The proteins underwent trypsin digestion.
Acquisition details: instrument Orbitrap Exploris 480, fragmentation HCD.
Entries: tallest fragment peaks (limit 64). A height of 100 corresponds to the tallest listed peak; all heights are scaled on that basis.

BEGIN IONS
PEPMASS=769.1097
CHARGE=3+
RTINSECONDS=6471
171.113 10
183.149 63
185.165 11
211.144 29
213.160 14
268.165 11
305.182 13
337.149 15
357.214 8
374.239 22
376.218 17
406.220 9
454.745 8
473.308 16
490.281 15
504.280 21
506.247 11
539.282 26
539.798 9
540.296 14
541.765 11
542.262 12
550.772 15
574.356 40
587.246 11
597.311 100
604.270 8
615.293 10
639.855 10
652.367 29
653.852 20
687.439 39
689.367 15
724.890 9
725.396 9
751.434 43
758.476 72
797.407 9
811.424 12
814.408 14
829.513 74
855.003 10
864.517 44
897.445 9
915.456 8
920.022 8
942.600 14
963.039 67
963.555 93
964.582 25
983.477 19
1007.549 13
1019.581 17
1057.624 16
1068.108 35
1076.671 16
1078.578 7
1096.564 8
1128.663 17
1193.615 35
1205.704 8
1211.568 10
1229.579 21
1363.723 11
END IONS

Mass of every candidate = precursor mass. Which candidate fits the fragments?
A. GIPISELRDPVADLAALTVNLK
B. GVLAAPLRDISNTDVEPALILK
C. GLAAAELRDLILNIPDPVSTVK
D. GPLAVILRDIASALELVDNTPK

Final answer: A, GIPISELRDPVADLAALTVNLK. Per candidate, the matched b and y ions number 17 for A, 0 for B, 2 for C and 2 for D.

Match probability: 0.99
Fragment ions: 374.239 y_3; 473.308 y_4; 574.356 y_5; 687.439 y_6; 758.476 y_7; 829.513 y_8; 942.600 y_9; 1057.624 y_10; 1128.663 y_11; 855.003 y_16++; 963.039 y_18++; 1019.581 y_19++; 1068.108 y_20++; 171.113 b_2; 268.165 b_3; 539.798 b_10++; 1363.723 b_13; 357.214 y_3-NH3
Probable second peptide in the scan: QPQYSPLTNAEIVIVIYAGTK/3 at m/z 769.08, with 305.182 y_3; 376.218 y_4; 539.282 y_5; 604.270 b_5; 652.367 y_6; 751.434 y_7; 814.408 b_7; 864.517 y_8; 915.456 b_8; 1076.671 y_10; 1229.579 b_11